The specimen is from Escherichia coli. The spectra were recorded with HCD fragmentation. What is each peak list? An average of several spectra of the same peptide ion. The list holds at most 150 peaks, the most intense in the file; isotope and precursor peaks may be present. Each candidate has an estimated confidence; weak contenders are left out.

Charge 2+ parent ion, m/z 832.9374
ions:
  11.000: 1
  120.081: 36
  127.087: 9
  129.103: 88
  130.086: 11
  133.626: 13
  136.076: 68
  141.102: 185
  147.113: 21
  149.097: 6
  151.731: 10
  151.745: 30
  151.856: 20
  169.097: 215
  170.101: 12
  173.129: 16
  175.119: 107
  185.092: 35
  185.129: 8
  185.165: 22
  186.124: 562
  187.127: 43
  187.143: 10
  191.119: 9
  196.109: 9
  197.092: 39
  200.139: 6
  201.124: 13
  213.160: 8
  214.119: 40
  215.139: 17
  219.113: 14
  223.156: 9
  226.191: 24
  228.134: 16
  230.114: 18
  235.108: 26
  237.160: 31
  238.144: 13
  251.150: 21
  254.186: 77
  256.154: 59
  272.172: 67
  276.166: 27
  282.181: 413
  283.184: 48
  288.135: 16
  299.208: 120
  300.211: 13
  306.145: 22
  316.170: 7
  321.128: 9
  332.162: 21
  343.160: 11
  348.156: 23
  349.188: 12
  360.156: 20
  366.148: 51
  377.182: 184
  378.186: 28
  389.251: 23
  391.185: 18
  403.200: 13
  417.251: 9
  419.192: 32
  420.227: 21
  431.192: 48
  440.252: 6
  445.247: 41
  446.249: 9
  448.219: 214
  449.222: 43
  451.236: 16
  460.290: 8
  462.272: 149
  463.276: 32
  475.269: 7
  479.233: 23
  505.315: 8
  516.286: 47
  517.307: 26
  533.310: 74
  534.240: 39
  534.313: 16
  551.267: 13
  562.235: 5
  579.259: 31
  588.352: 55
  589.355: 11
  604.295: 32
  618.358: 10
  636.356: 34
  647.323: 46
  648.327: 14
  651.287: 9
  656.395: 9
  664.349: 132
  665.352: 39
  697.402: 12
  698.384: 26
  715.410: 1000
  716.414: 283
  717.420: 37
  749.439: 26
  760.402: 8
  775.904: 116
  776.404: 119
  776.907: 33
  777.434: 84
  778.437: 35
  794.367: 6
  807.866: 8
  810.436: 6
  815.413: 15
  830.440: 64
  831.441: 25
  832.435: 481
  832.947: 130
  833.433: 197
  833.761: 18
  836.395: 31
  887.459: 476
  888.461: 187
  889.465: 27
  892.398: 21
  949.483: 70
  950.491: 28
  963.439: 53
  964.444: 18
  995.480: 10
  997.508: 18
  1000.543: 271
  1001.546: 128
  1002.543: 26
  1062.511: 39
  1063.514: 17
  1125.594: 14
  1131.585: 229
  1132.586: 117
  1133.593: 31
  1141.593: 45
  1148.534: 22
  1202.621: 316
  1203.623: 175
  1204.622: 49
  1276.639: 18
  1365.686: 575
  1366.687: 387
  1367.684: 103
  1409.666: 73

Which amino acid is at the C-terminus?
Arginine (R).

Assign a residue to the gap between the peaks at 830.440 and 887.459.
They sit 57.019 apart, and that matches glycine (G) (residue mass 57.021).

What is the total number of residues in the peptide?
15 residues long.

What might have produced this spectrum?
IK[Carboxymethyl]YAMIGDPTGALTR [99%]

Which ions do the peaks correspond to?
715.410 y7, 1365.686 y13, 887.459 y9, 282.181 b2-H2O, 1366.687 y13 13C, 1202.621 y12, 716.414 y7 13C, 1000.543 y10, 1131.585 y11, 888.461 y9 13C, 1203.623 y12 13C, 832.947 precursor++, 1001.546 y10 13C, 1132.586 y11 13C, 175.119 y1, 1367.684 y13 13C2, 136.076 Y immonium, 830.440 y8, 366.148 int. YAM, 1204.622 y12 13C2, 283.184 b2-H2O 13C, 516.286 b4-H2O, 647.323 b5-H2O, 445.247 b3-H2O, 717.420 y7 13C2, 1133.593 y11 13C2, 276.166 y2, 889.465 y9 13C2, 1002.543 y10 13C2, 235.108 int. YA, 517.307 y5, 698.384 y7-NH3, 831.441 y8 13C, 389.251 y3, 479.233 int. YAMI, 230.114 int. TGA, 215.139 int. LT, 648.327 b5-H2O 13C, 697.402 y7-H2O, 618.358 y6, 187.143 int. LT-CO, 446.249 b3-H2O 13C, 460.290 y4, 185.129 int. AL, 760.402 b6-H2O, 316.170 int. AMI, 440.252 int. PTGAL

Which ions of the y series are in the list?
y1, y2, y3, y4, y5, y6, y7, y8, y9, y10, y11, y12 and y13.

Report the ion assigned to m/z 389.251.
It is y3 at m/z 389.251: the last 3 residues (LTR), charge 1+.

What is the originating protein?
Alkyl hydroperoxide reductase C (ahpC, P0AE08), residues 92 to 106.